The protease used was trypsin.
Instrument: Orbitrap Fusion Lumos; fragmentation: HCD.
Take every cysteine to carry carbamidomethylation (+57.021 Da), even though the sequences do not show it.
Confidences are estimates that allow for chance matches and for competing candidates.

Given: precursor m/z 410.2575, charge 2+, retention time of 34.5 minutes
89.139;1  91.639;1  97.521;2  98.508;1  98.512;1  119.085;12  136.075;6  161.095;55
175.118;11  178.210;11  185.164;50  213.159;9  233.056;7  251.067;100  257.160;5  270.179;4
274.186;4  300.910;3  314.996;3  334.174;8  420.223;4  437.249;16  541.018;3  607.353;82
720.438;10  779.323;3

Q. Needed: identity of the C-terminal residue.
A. It is arginine (R).

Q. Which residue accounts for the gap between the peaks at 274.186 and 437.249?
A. The two peaks differ by 163.063; this matches tyrosine (Y), residue mass 163.063.

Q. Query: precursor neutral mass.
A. It is 818.500 Da, since (m/z − 1.00728) × 2 gives that value.

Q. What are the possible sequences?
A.
- VLGIYVR, high, 99%

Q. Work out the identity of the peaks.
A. 175.12: y1, 274.19: y2, 437.25: y3, 607.35: y5, 720.44: y6, 213.16: b2, 270.18: b3, 257.16: y2-NH3, 420.22: y3-NH3, 185.16: a2, 334.17: internal-GIY, 136.08: immonium Y

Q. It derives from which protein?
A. 3-oxosteroid 1-dehydrogenase (ksdD, A0R4S9), residues 242 to 248.